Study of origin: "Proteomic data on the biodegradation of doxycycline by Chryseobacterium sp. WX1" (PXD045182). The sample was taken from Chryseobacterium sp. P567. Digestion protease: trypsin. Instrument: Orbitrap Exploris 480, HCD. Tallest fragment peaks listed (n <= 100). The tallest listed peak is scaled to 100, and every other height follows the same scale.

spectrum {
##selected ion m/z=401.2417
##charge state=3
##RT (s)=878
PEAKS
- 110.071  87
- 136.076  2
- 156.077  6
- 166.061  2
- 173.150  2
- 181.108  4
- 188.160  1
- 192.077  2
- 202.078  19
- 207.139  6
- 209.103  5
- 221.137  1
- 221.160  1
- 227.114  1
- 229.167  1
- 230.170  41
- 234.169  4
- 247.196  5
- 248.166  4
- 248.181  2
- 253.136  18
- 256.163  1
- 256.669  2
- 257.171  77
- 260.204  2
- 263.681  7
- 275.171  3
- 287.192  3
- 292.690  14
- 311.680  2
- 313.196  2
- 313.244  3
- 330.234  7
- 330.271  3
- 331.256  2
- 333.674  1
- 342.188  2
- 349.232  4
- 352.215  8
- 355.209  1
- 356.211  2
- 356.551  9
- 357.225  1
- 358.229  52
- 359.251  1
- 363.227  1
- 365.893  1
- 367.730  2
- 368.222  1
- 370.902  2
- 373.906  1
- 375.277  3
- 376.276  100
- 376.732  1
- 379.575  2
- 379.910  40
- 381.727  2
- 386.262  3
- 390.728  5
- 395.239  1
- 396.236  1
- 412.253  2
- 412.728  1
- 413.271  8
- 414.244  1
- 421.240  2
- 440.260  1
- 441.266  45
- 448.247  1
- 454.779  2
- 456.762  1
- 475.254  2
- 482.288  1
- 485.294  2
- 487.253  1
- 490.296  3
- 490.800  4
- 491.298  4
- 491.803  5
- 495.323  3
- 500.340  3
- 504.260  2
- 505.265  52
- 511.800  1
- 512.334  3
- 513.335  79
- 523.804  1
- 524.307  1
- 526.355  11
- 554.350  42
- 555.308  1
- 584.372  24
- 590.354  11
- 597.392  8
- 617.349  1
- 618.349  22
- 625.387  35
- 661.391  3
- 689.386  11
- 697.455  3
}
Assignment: (tmt)-GAM(ox)LAHK(tmt)
Match probability: 0.99
Also possible: none found
Formula: C47[13C]8H94N12[15N]2O13S; Mass error: -1.8 ppm; Neutral mass: 1200.703 Da; Stretches of unproven order: none
Labelled peaks: 376.276 -> y1 | 110.071 -> immonium H | 513.335 -> y2 | 257.171 -> y2^2 | 505.265 -> b3 | 358.229 -> b2 | 441.266 -> b3-CH4SO | 554.350 -> b4-CH4SO | 230.170 -> cleaved tag | 379.910 -> prec-CH4SO^3 | 625.387 -> b5-CH4SO | 584.372 -> y3 | 618.349 -> b4 | 292.690 -> y3^2 | 590.354 -> a4 | 689.386 -> b5 | 330.234 -> a2 | 209.103 -> internal AH | 181.108 -> internal AH-CO | 349.232 -> y4^2 | 287.192 -> b1 | 495.323 -> y2-H2O | 697.455 -> y4 | 661.391 -> a5 | 359.251 -> y1-NH3 | 487.253 -> b3-H2O | 395.239 -> prec-H2O^3